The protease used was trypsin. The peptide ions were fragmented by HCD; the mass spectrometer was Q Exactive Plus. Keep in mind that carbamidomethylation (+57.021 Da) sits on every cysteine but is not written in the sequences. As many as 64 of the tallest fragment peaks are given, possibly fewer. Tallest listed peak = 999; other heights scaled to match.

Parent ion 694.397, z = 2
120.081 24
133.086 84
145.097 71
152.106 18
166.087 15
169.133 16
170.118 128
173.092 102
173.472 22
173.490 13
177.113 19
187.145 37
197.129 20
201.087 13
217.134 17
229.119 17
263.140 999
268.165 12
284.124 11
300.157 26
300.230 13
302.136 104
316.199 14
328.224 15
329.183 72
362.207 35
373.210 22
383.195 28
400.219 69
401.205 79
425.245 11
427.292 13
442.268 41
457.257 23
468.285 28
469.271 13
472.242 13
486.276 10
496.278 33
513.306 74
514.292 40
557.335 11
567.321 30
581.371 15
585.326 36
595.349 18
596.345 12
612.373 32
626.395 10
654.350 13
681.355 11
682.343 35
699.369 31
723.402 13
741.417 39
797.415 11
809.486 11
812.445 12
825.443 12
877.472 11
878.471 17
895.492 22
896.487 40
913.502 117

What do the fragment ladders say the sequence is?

The precursor ion (m/z 694.397, charge 2+) has a neutral mass of 1386.779 Da.

The y-ion series, read from the C-terminus, with a start of 19.018 (water plus a proton):
y1 166.087: +147.069 = F
y2 263.140: +97.053 = P
y3 362.207: +99.067 = V
From the last y ion up to MH+: 1025.58 = a gap of unknown composition

We read the b series from the N-terminus, starting from a proton (1.007):
b2 173.092: +172.085 = a gap, perhaps A + T
b3 302.136: +129.044 = E
b4 401.205: +99.069 = V
b5 514.292: +113.087 = L/I
b6 585.326: +71.034 = A
b7 699.369: +114.043 = N
b(n) 913.502: +214.133 = a gap, perhaps L/I + T

Across the two ladders, b 913.502 to the complement of y 362.207: 113.09 = L/I

Result: {172.085}EVLAN{214.133}LVPF, incomplete where a mass is shown. L stands for leucine or isoleucine, which have the same mass.

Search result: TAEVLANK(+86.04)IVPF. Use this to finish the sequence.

TA accounts for the 172.085 gap (calc. 172.085).
K(+86.04) accounts for the 214.133 gap (calc. 214.132).
The peptide's calculated mass is 1386.776 Da.

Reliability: high, 90%
Assignments: imm(F) 120.081 | a2 145.097 | y1 166.087 | VP-CO internal 169.133 | b2 173.092 | VP internal 197.129 | AE internal 201.087 | EV internal 229.119 | y2 263.140 | b3-H2O 284.124 | AEV internal 300.157 | K(+86.04)I-CO internal 300.230 | b3 302.136 | K(+86.04)I internal 328.224 | NK(+86.04) internal 329.183 | y3 362.207 | a4 373.210 | b4-H2O 383.195 | ANK(+86.04) internal 400.219 | b4 401.205 | K(+86.04)IV internal 427.292 | NK(+86.04)I internal 442.268 | b8^2+ 457.257 | b5-H2O 496.278 | LANK(+86.04) internal 513.306 | b5 514.292 | a6 557.335 | b6-H2O 567.321 | b6 585.326 | b7-H2O 681.355 | b7-NH3 682.343 | b7 699.369 | b8-H2O 895.492 | b8 913.502